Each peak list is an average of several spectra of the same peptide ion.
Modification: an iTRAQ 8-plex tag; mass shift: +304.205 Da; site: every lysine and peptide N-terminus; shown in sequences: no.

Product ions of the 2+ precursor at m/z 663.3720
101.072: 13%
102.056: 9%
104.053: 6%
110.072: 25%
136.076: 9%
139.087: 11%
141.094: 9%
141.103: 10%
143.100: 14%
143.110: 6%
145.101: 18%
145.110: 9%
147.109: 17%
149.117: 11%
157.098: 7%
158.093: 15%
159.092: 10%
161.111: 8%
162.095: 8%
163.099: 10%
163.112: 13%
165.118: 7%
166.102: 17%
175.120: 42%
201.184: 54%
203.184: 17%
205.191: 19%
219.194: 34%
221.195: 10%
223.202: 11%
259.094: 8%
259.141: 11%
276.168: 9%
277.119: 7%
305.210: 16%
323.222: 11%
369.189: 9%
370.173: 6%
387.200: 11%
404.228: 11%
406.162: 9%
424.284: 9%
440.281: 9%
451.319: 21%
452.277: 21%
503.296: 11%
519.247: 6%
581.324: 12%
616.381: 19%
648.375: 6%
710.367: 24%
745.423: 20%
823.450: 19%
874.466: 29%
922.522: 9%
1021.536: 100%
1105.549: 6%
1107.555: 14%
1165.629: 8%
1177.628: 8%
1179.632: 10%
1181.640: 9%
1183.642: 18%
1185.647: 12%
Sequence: FEELVQTR
Conf.: 99%
Also possible: none
Elemental formula: C52[13C]7H96N15[15N]O18
Calculated mass: 1324.7294 Da
Bonds covered: 7 of 7
Source protein: Chaperone protein DnaK (dnaK, P0A6Y8)
Residues: 529-536
Stretches of unproven order: none
Fragment annotation:
101.072: 13% "imm Q"
102.056: 9% "imm E"
104.053: 6% "?"
110.072: 25% "?"
136.076: 9% "?"
139.087: 11% "?"
141.094: 9% "?"
141.103: 10% "?"
143.100: 14% "?"
143.110: 6% "?"
145.101: 18% "?"
145.110: 9% "?"
147.109: 17% "?"
149.117: 11% "?"
157.098: 7% "?"
158.093: 15% "y1-17"
159.092: 10% "?"
161.111: 8% "?"
162.095: 8% "?"
163.099: 10% "?"
163.112: 13% "?"
165.118: 7% "?"
166.102: 17% "?"
175.120: 42% "y1"
201.184: 54% "?"
203.184: 17% "?"
205.191: 19% "?"
219.194: 34% "?"
221.195: 10% "?"
223.202: 11% "?"
259.094: 8% "?"
259.141: 11% "y2-17"
276.168: 9% "y2"
277.119: 7% "?"
305.210: 16% "cleaved tag"
323.222: 11% "?"
369.189: 9% "?"
370.173: 6% "?"
387.200: 11% "y3-17"
404.228: 11% "y3"
406.162: 9% "?"
424.284: 9% "a1"
440.281: 9% "?"
451.319: 21% "?"
452.277: 21% "b1"
503.296: 11% "y4"
519.247: 6% "?"
581.324: 12% "b2"
616.381: 19% "y5"
648.375: 6% "?"
710.367: 24% "b3"
745.423: 20% "y6"
823.450: 19% "b4"
874.466: 29% "y7"
922.522: 9% "b5"
1021.536: 100% "?"
1105.549: 6% "?"
1107.555: 14% "?"
1165.629: 8% "?"
1177.628: 8% "?"
1179.632: 10% "?"
1181.640: 9% "?"
1183.642: 18% "?"
1185.647: 12% "?"

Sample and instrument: Sample origin: Escherichia coli. Fragmentation | HCD.